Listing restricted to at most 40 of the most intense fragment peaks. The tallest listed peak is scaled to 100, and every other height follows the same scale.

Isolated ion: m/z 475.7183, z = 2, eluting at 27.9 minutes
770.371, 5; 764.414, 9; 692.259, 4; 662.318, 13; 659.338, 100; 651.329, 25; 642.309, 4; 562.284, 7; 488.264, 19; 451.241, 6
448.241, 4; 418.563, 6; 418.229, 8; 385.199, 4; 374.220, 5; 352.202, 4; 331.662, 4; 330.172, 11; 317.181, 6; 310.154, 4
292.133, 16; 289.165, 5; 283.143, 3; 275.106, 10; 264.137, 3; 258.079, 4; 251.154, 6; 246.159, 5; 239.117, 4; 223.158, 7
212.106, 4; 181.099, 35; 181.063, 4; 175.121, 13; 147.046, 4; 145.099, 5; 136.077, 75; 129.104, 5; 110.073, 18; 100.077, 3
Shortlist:
#1 SSNPMMQR: fairly confident
Calculated monoisotopic mass: 949.4110 Da | Cleavages seen: 2 of 7 | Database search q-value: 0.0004 | Observed mass: 949.422 Da | Residues whose order the peaks leave open: S1-N3, P4-Q7
Fragment annotation: 662.318 y_5 | 175.121 y_1 | 331.662 y_5++

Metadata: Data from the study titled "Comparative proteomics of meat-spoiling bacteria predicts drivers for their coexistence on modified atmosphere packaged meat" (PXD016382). Sample conditions: material: bacterial cells; medium: meat simulation medium; time: exponential growth phase. Digestion was done with trypsin. Mass spectrometer Q Exactive HF-X, fragmentation HCD.